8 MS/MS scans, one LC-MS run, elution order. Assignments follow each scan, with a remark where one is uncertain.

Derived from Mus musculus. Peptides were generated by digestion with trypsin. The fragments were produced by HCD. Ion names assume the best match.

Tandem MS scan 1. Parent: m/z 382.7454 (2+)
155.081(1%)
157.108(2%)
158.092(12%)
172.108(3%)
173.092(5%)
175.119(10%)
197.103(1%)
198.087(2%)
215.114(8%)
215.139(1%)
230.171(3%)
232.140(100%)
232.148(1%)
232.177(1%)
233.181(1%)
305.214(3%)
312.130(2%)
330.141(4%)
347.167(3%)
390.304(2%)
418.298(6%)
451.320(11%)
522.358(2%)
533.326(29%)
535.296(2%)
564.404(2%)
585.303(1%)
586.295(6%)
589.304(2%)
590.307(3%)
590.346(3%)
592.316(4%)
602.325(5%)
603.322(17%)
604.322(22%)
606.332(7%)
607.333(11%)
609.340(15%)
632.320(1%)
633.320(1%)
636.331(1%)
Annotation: none
Plausible peptides: no peptide assigned

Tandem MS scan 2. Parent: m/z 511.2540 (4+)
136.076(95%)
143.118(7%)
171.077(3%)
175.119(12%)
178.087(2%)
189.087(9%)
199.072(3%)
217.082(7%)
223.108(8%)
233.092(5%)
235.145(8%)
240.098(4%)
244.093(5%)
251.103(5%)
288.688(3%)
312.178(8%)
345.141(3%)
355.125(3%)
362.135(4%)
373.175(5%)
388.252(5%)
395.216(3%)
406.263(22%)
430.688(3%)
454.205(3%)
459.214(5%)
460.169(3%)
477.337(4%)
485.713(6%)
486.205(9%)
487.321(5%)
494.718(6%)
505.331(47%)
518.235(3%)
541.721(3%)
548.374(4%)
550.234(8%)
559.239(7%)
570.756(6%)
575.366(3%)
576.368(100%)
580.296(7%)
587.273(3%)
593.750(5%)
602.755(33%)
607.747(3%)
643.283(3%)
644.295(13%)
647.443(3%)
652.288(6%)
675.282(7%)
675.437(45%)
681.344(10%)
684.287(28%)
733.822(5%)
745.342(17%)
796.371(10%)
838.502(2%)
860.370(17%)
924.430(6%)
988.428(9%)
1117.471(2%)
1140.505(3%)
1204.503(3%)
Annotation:
175.119,y1 +R
312.178,y2 +H
459.214,y3 +M(ox)
587.273,y4 +Q
644.295,y5 +G
745.342,y6 +T
373.175,y6²⁺
860.370,y7 +D
430.688,y7²⁺
988.428,y8 +Q
494.718,y8²⁺
1117.471,y9 +E
559.239,y9²⁺
1204.503,y10 +S
602.755,y10²⁺
684.287,y11²⁺ +Y
733.822,y12²⁺ +V
406.263,b1 +(tmtpro)-T
505.331,b2 +V
576.368,b3 +A
675.437,b4 +V
838.502,b5 +Y
395.216,y3-CH4SO
580.296,y5-CH4SO
681.344,y6-CH4SO
796.371,y7-CH4SO
924.430,y8-CH4SO
485.713,y8-H2O²⁺
486.205,y8-NH3²⁺
550.234,y9-H2O²⁺
1140.505,y10-CH4SO
570.756,y10-CH4SO²⁺
593.750,y10-H2O²⁺
652.288,y11-CH4SO²⁺
675.282,y11-H2O²⁺
487.321,b2-H2O
477.337,a2
548.374,a3
647.443,a4
189.087,internal SE-CO
199.072,internal SE-H2O
217.082,internal SE
223.108,internal YS-CO
233.092,internal YS-H2O
244.093,internal QD
251.103,internal YS
345.141,internal SEQ
460.169,internal SEQD
136.076,immonium Y
Plausible peptides: {"(tmtpro)-TVAVYSEQDTGQM(ox)HR": "99%"}

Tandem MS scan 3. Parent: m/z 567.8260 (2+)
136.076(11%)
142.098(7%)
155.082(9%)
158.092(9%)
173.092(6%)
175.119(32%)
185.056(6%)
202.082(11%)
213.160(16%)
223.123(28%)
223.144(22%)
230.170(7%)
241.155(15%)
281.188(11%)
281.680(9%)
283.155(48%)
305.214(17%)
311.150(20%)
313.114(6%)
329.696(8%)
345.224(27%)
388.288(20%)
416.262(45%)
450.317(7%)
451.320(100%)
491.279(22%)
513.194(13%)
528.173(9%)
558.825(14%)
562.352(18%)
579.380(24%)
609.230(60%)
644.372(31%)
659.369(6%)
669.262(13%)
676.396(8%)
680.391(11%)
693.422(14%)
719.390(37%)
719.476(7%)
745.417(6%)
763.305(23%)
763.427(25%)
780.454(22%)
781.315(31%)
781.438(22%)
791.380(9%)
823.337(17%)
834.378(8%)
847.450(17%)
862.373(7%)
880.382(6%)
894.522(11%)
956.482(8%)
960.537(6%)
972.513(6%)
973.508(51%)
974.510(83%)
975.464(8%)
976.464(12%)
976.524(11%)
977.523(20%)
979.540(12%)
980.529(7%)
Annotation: none
Plausible peptides: no confident match

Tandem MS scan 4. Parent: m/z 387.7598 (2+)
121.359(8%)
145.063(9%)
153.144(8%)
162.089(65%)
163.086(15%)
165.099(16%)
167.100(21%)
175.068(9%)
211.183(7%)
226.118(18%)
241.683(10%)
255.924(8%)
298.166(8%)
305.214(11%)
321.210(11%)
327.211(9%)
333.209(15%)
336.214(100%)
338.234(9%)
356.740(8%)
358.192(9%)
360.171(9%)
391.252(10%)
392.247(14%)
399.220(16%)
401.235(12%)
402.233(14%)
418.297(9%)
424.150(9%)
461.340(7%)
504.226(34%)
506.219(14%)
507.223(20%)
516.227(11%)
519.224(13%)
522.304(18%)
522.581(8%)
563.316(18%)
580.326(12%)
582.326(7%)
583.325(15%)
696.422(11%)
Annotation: none
Plausible peptides: no confident match

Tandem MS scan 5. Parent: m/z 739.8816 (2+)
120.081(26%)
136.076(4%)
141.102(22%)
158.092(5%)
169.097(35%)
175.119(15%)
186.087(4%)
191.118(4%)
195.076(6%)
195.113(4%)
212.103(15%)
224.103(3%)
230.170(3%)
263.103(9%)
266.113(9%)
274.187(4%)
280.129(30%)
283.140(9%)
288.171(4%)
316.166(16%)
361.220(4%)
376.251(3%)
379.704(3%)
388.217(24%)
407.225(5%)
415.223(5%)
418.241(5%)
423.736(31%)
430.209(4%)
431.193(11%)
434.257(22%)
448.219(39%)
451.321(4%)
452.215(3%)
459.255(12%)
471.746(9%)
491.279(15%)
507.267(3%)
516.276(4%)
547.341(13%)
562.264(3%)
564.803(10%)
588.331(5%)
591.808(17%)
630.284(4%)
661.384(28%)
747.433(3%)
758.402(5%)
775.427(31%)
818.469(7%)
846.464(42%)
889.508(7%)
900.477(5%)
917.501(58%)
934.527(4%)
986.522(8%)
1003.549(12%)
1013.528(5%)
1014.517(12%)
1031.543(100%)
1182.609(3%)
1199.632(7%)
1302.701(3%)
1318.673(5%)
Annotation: none
Plausible peptides: no reliable match

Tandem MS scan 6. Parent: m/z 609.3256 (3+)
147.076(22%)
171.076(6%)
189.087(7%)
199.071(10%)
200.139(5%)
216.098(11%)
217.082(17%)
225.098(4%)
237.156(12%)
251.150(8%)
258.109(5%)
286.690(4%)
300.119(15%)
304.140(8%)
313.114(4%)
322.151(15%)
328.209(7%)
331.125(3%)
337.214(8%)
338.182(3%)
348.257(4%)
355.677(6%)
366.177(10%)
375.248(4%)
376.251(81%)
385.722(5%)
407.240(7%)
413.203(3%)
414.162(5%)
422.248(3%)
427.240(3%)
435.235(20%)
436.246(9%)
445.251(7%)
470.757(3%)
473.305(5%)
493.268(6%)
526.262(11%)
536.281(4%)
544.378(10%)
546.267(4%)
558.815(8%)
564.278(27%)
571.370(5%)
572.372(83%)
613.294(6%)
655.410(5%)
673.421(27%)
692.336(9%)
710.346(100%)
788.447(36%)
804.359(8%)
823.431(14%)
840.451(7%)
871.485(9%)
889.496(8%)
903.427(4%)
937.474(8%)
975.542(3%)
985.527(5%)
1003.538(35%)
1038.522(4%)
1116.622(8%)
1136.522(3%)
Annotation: none
Plausible peptides: unidentified

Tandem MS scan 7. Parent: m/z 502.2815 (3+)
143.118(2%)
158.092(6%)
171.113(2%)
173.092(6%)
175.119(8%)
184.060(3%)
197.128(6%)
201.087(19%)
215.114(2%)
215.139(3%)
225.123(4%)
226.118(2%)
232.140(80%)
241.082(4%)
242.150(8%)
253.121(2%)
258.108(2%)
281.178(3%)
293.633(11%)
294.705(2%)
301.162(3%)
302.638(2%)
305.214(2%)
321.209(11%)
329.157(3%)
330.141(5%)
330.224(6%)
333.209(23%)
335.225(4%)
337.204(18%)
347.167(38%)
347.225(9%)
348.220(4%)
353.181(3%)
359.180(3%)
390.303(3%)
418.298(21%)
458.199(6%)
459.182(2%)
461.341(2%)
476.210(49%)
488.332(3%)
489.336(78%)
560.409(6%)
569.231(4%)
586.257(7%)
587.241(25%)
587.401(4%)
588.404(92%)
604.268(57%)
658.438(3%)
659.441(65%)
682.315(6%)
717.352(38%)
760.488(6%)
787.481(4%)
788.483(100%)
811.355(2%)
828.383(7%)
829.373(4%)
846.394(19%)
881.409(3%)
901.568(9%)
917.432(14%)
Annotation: none
Plausible peptides: none found

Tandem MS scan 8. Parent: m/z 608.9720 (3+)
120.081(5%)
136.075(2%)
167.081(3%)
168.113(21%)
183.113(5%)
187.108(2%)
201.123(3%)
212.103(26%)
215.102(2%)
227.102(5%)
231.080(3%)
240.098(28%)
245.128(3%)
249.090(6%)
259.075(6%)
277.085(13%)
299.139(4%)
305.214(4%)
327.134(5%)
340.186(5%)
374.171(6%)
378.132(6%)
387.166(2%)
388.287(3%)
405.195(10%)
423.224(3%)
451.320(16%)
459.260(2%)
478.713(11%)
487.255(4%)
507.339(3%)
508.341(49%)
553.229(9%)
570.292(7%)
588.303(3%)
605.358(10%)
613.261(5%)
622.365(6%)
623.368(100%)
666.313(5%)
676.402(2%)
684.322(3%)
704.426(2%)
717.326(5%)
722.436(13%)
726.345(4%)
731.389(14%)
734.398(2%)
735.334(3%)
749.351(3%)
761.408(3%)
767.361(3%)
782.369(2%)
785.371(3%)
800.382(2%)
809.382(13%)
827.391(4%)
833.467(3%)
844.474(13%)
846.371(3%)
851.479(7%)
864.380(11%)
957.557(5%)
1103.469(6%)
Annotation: none
Plausible peptides: unassigned